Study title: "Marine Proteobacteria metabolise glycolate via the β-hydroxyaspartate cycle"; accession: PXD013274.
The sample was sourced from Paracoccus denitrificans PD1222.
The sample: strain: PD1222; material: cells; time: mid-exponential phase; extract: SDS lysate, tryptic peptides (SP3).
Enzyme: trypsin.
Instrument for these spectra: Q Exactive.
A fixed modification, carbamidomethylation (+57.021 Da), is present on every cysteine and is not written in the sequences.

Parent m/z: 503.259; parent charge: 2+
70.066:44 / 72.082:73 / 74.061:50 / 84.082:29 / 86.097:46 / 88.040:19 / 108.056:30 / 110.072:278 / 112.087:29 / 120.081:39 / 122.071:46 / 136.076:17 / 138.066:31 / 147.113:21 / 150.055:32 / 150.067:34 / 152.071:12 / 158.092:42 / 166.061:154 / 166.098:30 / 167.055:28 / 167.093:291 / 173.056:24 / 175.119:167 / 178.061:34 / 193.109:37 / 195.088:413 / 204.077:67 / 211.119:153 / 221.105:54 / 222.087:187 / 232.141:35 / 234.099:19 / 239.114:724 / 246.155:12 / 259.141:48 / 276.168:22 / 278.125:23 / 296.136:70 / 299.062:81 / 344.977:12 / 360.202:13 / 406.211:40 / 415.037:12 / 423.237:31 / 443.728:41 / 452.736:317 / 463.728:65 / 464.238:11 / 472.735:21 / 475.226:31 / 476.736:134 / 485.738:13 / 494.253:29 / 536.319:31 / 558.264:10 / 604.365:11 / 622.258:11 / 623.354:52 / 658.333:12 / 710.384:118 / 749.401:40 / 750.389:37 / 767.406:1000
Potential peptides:
1. THGSSLFTR (99%)
Formula: C43H68N14O14; Intensity explained: 74%; Bond coverage: 8 of 8; From protein: Polyribonucleotide nucleotidyltransferase (pnp, A1B5P9); Measured neutral mass: 1004.503 Da
Peaks accounted for:
a1	74.061
immonium L/I	86.097
immonium H	110.072
immonium R-NH3	112.087
immonium F	120.081
y1-NH3	158.092
int. HG-CO	167.093
y1	175.119
int. HG	195.088
a2	211.119
b2-H2O	221.105
b2	239.114
y2-NH3	259.141
y2	276.168
b3-H2O	278.125
b3	296.136
y3-NH3	406.211
y3	423.237
y8-H2O^2+	443.728
y8^2+	452.736
precursor-H2O^2+	494.253
y4	536.319
y5	623.354
y6	710.384
y7-H2O	749.401
y7	767.406